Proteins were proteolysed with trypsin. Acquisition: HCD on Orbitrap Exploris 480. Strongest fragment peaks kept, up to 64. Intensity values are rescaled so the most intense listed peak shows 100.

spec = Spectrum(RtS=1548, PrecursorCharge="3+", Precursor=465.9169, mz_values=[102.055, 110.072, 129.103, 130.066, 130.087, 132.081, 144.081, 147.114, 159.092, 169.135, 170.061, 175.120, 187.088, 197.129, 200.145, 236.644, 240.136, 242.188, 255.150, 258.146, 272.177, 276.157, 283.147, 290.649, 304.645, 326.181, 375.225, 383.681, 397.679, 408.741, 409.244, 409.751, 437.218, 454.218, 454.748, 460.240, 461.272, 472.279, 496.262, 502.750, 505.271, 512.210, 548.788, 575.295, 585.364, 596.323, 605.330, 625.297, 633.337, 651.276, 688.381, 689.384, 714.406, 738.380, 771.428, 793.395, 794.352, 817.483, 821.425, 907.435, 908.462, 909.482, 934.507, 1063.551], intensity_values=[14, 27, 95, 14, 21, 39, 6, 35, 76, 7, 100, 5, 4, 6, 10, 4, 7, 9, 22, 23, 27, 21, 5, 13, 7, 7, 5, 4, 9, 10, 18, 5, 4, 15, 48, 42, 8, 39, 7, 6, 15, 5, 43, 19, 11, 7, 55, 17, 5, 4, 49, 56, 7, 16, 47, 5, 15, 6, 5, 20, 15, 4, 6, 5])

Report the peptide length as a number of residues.
Residue count: 12.

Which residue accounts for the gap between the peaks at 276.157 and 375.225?
Spacing 99.068 -> valine (V), residue mass 99.068.

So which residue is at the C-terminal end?
Lysine, symbol K.

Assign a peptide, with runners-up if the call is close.
- WLSTHGELPVEK, 0.99

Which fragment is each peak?
y1 147.114, y2 276.157, y3 375.225, y4 472.279, y4(2+) 236.644, y5 585.364, y6 714.406, y7 771.428, y8(2+) 454.748, y9(2+) 505.271, y10(2+) 548.788, y11(2+) 605.330, y1-H2O 129.103, y1-NH3 130.087, y2-H2O 258.146, y9-H2O(2+) 496.262, y11-H2O(2+) 596.323, a2 272.177, precursor-NH3(3+) 460.240, internal PV-CO 169.135, internal PV 197.129, internal HGEL 437.218, immonium E 102.055, immonium H 110.072, immonium W 159.092

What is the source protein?
sulfate adenylyltransferase (SAMN02745219_03055, A0A1M6L4S9, Desulfofundulus thermosubterraneus), residues 210 to 221.

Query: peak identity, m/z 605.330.
Ion y11(2+) is the peak at m/z 605.330: the last 11 residues (LSTHGELPVEK), charge 2+.

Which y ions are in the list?
y1, y2, y3, y4, y5, y6, y7, y8, y9, y10 and y11.

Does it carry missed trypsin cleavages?
None were missed.